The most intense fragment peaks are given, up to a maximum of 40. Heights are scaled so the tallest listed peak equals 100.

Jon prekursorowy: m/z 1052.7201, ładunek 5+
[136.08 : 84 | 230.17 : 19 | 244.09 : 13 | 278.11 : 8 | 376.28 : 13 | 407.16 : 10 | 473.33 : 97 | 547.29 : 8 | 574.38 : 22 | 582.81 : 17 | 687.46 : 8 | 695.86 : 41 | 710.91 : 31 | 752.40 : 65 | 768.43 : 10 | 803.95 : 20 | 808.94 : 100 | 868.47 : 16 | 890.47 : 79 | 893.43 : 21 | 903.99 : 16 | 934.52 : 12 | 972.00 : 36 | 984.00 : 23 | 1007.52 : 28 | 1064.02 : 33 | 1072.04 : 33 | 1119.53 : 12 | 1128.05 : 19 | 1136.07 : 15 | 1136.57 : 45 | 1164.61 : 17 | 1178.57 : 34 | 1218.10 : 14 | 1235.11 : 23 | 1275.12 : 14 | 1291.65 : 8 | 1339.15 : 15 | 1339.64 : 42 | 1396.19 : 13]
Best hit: [TMT6plex]-RHPYFYAPELLYYAEQ[Deamidated]YNEILTQC[Carbamidomethyl]C[Carbamidomethyl]AEADK[TMT6plex]ESC[Carbamidomethyl]LTPK[TMT6plex] (0.75); else [TMT6plex]-RHPYFYAPELLYYAEQYN[Deamidated]EILTQC[Carbamidomethyl]C[Carbamidomethyl]AEADK[TMT6plex]ESC[Carbamidomethyl]LTPK[TMT6plex] (0.20)
Same sequence; the site is what is uncertain.
Protein: Albumin (Alb, P07724)
Position in protein: 169-205
Matched peaks (first sequence):
- 808.94: b(11)²⁺
- 473.33: y(2)
- 136.08: imm Y
- 890.47: b(12)²⁺
- 752.40: b(10)²⁺
- 1136.57: b(16)²⁺
- 1339.64: b(19)²⁺
- 695.86: b(9)²⁺
- 972.00: b(13)²⁺
- 1178.57: y(16)²⁺
- 1072.04: b(15)²⁺
- 1064.02: y(14)²⁺
- 710.91: y(8)²⁺
- 1007.52: b(14)²⁺
- 1235.11: y(17)²⁺
- 984.00: y(13)²⁺
- 574.38: y(3)
- 893.43: b(19)³⁺
- 803.95: y(10)²⁺
- 230.17: cleaved tag
- 1128.05: y(15)²⁺
- 582.81: b(7)²⁺
- 1164.61: b(7)
- 868.47: y(11)²⁺
- 903.99: y(12)²⁺
- 1275.12: b(18)²⁺
- 1218.10: b(17)²⁺
- 244.09: int NE
- 376.28: y(1)
- 1396.19: b(20)²⁺
- 1119.53: y(15)-NH3²⁺
- 934.52: y(6)
- 768.43: y(9)²⁺
- 407.16: int Q[Deamidated]YN
- 687.46: y(4)
- 1291.65: y(18)²⁺
- 547.29: b(6)²⁺
- 278.11: int YN

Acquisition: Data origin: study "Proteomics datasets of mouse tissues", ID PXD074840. Source organism: Mus musculus. The sample: strain: C57BL/6N; sex: male and female mixed in TMT set. The digestion used trypsin. Fragmentation was carried out by HCD, with Orbitrap Exploris 240 as the instrument.